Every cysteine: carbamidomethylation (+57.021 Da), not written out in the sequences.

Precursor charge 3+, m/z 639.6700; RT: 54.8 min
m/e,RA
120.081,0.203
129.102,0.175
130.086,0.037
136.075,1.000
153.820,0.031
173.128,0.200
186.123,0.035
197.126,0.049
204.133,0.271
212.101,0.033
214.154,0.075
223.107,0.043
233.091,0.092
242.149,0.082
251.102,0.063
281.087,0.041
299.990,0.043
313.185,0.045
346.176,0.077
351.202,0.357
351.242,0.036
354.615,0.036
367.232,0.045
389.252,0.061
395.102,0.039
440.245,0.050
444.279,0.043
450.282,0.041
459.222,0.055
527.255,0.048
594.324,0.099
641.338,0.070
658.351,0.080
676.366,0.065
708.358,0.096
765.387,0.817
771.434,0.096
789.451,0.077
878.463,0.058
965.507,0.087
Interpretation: QIAYSLLYSIGNGSVFGK (very high)
Chemical formula: C89H137N21O26; Monoisotopic mass: 1916.0044 Da; Precursor mass error: -8.4 ppm; Share of listed intensity explained: 82%; Cleavages seen: 11 of 17; Protein match: Malate dehydrogenase, cytoplasmic (MDH1, P40925); Protein positions: 15-32; Protein's organism: Homo sapiens; Observed mass: 1915.988 Da; Order not shown by the fragments: Q1-I2, Y4-L6, G13-V15, G17-K18
Peak labels: 136.075 is imm. Y, 765.387 is y8, 351.202 is y3, 204.133 is y2, 120.081 is imm. F, 129.102 is y1-H2O, 594.324 is y6, 708.358 is y7, 771.434 is b7-H2O, 233.091 is int YS-H2O, 965.507 is y10, 242.149 is b2, 658.351 is b6-H2O, 346.176 is y7-NH3++, 789.451 is b7, 214.154 is a2, 676.366 is b6, 251.102 is int YS, 878.463 is y9, 459.222 is b4-NH3, 313.185 is b3, 223.107 is int YS-CO, 130.086 is y1-NH3, 186.123 is y2-H2O

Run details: Origin (species): Homo sapiens. These are HCD spectra.